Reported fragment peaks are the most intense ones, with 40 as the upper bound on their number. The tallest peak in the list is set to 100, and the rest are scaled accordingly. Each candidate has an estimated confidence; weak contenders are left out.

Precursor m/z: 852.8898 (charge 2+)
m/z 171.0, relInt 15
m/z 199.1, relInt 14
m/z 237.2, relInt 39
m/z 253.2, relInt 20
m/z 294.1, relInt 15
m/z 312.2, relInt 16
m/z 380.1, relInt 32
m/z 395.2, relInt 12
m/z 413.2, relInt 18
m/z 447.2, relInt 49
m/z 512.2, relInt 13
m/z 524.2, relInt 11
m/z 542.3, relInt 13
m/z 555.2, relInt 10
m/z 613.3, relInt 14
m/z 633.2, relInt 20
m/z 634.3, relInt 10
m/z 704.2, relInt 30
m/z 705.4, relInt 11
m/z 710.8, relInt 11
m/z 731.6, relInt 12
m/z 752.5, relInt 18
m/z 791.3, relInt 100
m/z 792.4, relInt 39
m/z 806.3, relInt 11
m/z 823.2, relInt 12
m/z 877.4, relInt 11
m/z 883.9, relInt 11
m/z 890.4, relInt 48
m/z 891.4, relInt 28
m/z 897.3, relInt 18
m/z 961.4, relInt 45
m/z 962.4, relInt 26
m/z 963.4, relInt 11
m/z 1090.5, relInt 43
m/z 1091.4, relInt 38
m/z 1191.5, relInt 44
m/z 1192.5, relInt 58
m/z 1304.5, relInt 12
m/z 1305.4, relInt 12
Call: TYDVTDINLDSQSPH
Confidence: weak, 45%
Observed mass: 1703.765 Da
Fragment matches:
m/z 237.2: a2
m/z 253.2: y2
m/z 380.1: b3
m/z 555.2: y5
m/z 897.3: y8

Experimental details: Organism: Trichodesmium erythraeum IMS101. Recorded for this sample: strain: IMS101. Proteolytic enzyme: trypsin. The experiment used Orbitrap Fusion as its mass spectrometer. The fragment scans are low resolution (about ±0.5 m/z).